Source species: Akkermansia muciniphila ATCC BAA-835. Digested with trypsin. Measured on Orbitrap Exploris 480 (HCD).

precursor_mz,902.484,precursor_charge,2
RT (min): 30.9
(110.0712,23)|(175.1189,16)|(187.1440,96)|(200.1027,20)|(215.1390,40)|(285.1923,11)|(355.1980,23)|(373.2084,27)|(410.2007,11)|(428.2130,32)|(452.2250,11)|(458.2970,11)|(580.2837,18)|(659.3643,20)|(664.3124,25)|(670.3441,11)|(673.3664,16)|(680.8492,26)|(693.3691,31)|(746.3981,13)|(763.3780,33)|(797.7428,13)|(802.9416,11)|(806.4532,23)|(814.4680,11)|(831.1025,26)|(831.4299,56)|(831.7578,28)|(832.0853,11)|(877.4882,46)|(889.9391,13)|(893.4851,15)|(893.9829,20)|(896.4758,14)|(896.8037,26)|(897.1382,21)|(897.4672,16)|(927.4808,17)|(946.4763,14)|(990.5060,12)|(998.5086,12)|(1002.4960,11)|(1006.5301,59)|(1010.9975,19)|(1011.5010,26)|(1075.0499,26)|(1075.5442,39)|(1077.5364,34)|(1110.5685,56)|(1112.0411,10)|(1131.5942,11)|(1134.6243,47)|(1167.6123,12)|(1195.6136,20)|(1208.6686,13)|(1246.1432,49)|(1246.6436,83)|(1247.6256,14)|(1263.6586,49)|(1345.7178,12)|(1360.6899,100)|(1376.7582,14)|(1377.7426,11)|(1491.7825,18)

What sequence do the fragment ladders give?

The precursor sits at m/z 902.484 with charge 2+, so the neutral mass is 1802.953 Da.

Stepping through the y ions from the C-terminus, beginning from water plus a proton (19.018):
y1 175.1189: +156.1011 = R
y3 452.2250: +277.1061 = a gap that could be N + Y
y4 580.2837: +128.0587 = Q
y5 693.3691: +113.0854 = L/I
y6 806.4532: +113.0841 = L/I
y7 877.4882: +71.0350 = A
y8 1006.5301: +129.0419 = E
y9 1134.6243: +128.0942 = K
y10 1263.6586: +129.0343 = E
y11 1376.7582: +113.0996 = L/I
y12 1491.7825: +115.0243 = D
Delta mass, final y ion to intact peptide (MH+): 312.18 = a stretch that the mass alone does not identify

Start at 1.007 (a proton) and follow the b series from the N-terminus:
b ion 200.1027: +199.0954 = a gap that could be A + Q
b ion 428.2130: +228.1103 = a gap that could be D + L/I, or E + V, or M + P
b ion 670.3441: +242.1311 = a gap that could be E + L/I, or K + N
b ion 927.4808: +257.1367 = a gap that could be E + K, or R + T
b ion 998.5086: +71.0278 = A

The complement of y 1491.7825 lies 113.08 from b 200.1027: L/I

From these steps alone: [gap 199.0954]LDLEKEALLQ[gap 277.1061]R. L stands for leucine or isoleucine, which have the same mass.

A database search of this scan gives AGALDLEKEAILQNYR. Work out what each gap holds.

199.0954 Da is AGA, whose residues add up to 199.096.
277.1061 Da is NY, whose residues add up to 277.106.
The peptide's calculated mass is 1802.953 Da.

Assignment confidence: 0.99
Ions assigned:
y1 175.1189
b3 200.1027
b5-H2O 410.2007
b5 428.2130
y3 452.2250
y4 580.2837
b7 670.3441
y5 693.3691
y12 2+ 746.3981
y13 2+ 802.9416
y6 806.4532
y7 877.4882
p-H2O 2+ 893.4851
p-H2O 2+ iso1 893.9829
b9 927.4808
b10 998.5086
y8 1006.5301
y9 1134.6243
y10-NH3 1246.6436
y10 1263.6586
y11 1376.7582
y12 1491.7825
Looks chimeric with: TITGIAKEIGHSHPSVSNIVGEMTAR, 3+, precursor 902.47. Ions: b2 215.1390, b4 373.2084, y6 664.3124, y7 763.3780, b8 814.4680, y9 990.5060, y10 1077.5364, b12 1208.6686, b13 1345.7178, y13 1360.6899